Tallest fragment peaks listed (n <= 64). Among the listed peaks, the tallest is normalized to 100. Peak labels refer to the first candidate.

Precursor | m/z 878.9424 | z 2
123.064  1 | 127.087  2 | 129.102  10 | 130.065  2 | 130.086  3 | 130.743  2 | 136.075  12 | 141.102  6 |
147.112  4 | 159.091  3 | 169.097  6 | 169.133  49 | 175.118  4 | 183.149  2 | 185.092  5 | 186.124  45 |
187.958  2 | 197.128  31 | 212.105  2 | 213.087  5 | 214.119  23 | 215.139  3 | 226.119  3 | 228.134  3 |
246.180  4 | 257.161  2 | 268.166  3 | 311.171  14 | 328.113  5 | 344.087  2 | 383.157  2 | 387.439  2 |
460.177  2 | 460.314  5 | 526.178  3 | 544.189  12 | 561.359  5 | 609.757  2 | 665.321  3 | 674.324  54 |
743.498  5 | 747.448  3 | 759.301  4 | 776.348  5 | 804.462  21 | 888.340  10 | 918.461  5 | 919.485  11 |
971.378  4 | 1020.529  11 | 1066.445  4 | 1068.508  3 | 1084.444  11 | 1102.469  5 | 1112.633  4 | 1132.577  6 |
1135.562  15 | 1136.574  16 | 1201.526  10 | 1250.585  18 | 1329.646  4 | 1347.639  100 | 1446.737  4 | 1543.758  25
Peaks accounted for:
147.112,y1 +K
246.180,y2 +V
460.314,y4 +TL
561.359,y5 +T
804.462,y7 +GW
919.485,y8 +D
1020.529,y9 +T
1135.562,y10 +D
1250.585,y11 +D
1347.639,y12 +P
674.324,y12++
1543.758,y14 +PV
214.119,b2 +NV
311.171,b3 +P
129.102,y1-H2O
130.086,y1-NH3
665.321,y12-H2O++
186.124,a2
169.133,internal VP-CO
185.092,internal PD-CO
197.128,internal VP
213.087,internal PD
215.139,internal TL
328.113,internal PDD
544.189,internal PDDTD
159.091,imm(W)
1136.574,y10 iso1
Sequences that fit:
- NVPVPDDTDGWTTLVK	99%
Modified residues: none
Cleavages seen: 12 of 15
Source protein: Uncharacterized protein (MEDL_24753, A0A8S3RQ78)
Position in protein: 217-232
Order not shown by the fragments: N1-V2, G10-W11, T13-L14

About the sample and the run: The analysed material came from Mytilus edulis. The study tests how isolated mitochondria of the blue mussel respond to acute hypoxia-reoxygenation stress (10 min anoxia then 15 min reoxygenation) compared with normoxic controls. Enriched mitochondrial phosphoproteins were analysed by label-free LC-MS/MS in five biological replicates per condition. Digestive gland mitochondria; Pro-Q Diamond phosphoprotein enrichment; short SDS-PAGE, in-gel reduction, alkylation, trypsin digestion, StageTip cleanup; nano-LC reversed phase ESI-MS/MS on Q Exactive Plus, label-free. Experimental condition: material: digestive gland mitochondria; extract: phosphoprotein enrichment; treatment: normoxic control. Protease: trypsin.